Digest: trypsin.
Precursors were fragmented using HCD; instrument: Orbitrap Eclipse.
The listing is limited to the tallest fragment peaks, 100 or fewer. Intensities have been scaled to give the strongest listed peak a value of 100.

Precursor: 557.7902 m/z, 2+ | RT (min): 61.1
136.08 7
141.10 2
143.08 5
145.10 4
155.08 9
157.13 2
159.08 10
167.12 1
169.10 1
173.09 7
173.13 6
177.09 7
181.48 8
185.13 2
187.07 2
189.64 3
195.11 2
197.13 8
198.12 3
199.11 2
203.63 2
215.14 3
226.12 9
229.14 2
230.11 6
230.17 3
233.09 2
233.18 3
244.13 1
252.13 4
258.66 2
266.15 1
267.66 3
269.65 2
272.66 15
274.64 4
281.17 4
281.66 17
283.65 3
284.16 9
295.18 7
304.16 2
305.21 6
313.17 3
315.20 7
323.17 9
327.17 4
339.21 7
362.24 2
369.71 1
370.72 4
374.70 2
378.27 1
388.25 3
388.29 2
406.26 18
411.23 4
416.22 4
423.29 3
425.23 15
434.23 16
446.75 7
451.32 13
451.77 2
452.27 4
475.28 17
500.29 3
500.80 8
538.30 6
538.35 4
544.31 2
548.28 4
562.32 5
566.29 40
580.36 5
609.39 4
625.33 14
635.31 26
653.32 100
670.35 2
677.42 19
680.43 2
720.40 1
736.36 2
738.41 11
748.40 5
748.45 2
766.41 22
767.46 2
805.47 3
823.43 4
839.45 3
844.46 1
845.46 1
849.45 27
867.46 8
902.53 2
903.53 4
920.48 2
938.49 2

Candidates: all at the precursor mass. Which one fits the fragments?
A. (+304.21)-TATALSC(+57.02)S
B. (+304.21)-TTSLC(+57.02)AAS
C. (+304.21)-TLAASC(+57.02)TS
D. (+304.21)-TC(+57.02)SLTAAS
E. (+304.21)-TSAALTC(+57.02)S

Choice D ((+304.21)-TC(+57.02)SLTAAS). b and y ions that find a matching peak: 1 for A, 4 for B, 2 for C, 7 for D and 2 for E.

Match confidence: 99%
Peaks accounted for: 143.08 internal-AA, 145.10 internal-TA-CO, 155.08 internal-TA-H2O, 159.08 y(2)-H2O, 173.09 internal-TA, 177.09 y(2), 197.13 internal-LT-H2O, 215.14 internal-LT, 226.12 internal-TAA-H2O, 230.11 y(3)-H2O, 244.13 internal-TAA, 305.21 tag ion, 378.27 a(1), 406.26 b(1), 538.30 a(2), 548.28 b(2)-H2O, 566.29 b(2), 625.33 a(3), 635.31 b(3)-H2O, 653.32 b(3), 738.41 a(4), 748.40 b(4)-H2O, 766.41 b(4), 849.45 b(5)-H2O, 867.46 b(5), 920.48 b(6)-H2O, 938.49 b(6)